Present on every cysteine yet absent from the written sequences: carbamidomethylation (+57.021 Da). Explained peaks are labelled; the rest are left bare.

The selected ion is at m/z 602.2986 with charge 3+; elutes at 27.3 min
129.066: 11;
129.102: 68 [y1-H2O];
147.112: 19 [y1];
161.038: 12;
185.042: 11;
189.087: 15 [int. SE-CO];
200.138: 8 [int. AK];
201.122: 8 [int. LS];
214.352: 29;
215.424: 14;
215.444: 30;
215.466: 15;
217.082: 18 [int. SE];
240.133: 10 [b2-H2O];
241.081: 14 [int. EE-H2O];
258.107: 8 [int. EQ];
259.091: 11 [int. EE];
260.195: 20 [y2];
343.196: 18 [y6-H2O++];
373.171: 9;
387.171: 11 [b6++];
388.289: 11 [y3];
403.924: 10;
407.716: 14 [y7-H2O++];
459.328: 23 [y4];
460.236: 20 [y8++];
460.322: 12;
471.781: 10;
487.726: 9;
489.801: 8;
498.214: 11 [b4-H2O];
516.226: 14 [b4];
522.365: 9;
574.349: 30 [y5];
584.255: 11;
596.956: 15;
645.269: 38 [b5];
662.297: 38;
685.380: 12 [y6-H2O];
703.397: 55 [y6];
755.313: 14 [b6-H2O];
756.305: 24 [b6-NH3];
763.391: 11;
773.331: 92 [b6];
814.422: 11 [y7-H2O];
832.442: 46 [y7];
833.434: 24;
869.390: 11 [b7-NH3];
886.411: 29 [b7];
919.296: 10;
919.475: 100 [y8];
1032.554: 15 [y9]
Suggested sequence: KEEEEQLSEEDAKLK
Confidence: 99%
Lower-ranked matches: none found
Elemental formula: C75H125N19O32
Error: +0.1 ppm
Bond coverage: 11 of 14
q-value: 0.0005
Source protein: 26S proteasome regulatory subunit RPN1 (RPN1, P38764)
Protein positions: 32-46
Organism: Saccharomyces cerevisiae
Observed mass: 1803.874 Da
Residues whose order the peaks leave open: K1-E4

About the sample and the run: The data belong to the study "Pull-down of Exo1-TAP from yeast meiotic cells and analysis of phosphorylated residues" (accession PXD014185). The analysed material came from Saccharomyces cerevisiae. TAP pull-down on IgG magnetic beads with benzonase, SDS-PAGE, Exo1-TAP band excised, in-gel trypsin/LysC digestion; nanoLC C18 91 min gradient, Q Exactive HF-X, top20 HCD DDA. Sample conditions: strain: VBD2070; material: meiotic cells; genotype: ndt80 deletion, Exo1-TAP, inducible CDC5; treatment: CDC5 induction; time: 8 h 15 min in meiosis (1 h 15 min after CDC5 induction); medium: sporulation medium; extract: Exo1-TAP pull-down, excised gel band. The enzyme used for digestion was trypsin. Fragment spectra were generated by HCD and measured on Q Exactive HF-X.